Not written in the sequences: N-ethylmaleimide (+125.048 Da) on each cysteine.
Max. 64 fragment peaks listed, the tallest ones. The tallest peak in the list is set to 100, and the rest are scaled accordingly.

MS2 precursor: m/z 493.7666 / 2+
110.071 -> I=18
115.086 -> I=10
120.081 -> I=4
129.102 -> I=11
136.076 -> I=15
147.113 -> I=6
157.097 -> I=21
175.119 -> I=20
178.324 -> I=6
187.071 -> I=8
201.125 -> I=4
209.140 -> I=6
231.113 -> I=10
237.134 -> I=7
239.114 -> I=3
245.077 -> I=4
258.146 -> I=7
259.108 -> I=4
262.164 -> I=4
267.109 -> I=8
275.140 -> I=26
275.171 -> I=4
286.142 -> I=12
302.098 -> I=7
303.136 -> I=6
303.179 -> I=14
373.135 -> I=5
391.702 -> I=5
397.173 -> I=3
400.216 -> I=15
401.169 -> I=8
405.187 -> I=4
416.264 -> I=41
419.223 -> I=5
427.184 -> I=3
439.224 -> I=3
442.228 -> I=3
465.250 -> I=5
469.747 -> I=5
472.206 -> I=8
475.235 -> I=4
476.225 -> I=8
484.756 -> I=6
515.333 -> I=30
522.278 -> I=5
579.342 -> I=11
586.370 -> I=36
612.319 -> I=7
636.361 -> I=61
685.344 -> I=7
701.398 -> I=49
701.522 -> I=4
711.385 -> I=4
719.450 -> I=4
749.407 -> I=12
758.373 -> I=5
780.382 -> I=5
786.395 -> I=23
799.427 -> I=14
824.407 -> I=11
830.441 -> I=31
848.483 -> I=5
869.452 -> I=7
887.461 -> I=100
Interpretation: VGEDAVIQR [confident]
PTMs: none
Molecular formula: C41H71N13O15
Monoisotopic mass: 985.5193 Da
Error: -0.6 ppm
Explained intensity: 52%
Bonds covered: 8 of 8
Residues the ladder does not order: none
Assigned peaks:
mz,ion
887.461,y8
701.398,y6
416.264,y3
586.370,y5
830.441,y7
515.333,y4
157.097,b2
175.119,y1
303.179,y2
286.142,b3
129.102,a2
472.206,b5
187.071,internal GE
401.169,b4
869.452,y8-H2O
302.098,internal GED
258.146,a3
373.135,internal GEDA
245.077,internal ED

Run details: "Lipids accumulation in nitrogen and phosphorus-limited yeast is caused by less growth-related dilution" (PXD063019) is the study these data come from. The study's record names Yarrowia lipolytica and Rhodotorula toruloides. Experimental condition: strain: IFO0880; material: cells; method: label-free data-dependent acquisition, Orbitrap Fusion Lumos. Enzymatic digestion was performed using trypsin. Fragmented using HCD.